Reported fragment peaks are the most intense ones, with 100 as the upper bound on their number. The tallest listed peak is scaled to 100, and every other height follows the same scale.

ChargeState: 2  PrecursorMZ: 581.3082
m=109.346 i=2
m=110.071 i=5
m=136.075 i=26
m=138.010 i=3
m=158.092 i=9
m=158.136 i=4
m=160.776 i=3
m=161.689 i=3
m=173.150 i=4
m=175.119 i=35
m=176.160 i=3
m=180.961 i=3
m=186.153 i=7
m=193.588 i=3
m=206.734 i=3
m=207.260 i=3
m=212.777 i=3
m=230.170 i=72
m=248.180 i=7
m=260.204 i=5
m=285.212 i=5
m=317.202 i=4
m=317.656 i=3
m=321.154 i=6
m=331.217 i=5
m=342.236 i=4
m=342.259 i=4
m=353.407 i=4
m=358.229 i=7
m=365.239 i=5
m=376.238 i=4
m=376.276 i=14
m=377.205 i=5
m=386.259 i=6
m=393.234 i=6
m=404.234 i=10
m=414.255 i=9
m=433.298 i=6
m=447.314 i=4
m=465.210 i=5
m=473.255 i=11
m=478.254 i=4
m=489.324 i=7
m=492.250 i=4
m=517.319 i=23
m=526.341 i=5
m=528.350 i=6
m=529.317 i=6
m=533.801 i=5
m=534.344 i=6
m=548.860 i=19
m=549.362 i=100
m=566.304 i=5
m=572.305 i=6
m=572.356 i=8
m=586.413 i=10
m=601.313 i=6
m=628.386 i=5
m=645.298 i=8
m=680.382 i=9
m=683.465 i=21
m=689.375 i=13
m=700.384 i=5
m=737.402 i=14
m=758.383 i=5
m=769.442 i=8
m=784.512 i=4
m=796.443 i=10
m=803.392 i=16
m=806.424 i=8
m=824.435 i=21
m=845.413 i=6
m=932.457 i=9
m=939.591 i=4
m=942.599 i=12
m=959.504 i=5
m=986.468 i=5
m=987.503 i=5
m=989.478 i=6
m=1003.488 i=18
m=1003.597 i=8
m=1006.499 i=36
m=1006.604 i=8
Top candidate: [+229.1629]-SSIYGSYR, almost certain
Modified residues: a TMT 6/10/11-plex tag on the N-terminus | Formula: C49[13C]4H81N12[15N]O16 | Calculated mass: 1160.6029 Da | Precursor mass error: -0.9 ppm | Bond coverage: 7 of 7 | Protein match: Cytoplasmic FMR1-interacting protein (CYFIP1, A0A8I3NVZ2) | Residues: 909-916 | Observed mass: 1160.602 Da | Peptide ends: one end was not made by the enzyme
Labelled peaks: 136.08 imm. Y | 158.09 y1-NH3 | 175.12 y1 | 230.17 tag ion | 317.20 b1 | 321.15 y2-NH3 | 376.24 a2 | 404.23 b2 | 465.21 y4-NH3 | 489.32 a3 | 517.32 b3 | 572.31 precursor-H2O++ | 645.30 y5 | 680.38 b4 | 737.40 b5 | 758.38 y6 | 796.44 a6 | 806.42 b6-H2O | 824.44 b6 | 845.41 y7 | 959.50 a7 | 987.50 b7

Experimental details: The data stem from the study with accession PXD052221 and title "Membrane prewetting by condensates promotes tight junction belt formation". This sample is of Canis lupus familiaris origin. The proteins underwent trypsin digestion. The instrument in this experiment was Orbitrap Fusion Lumos.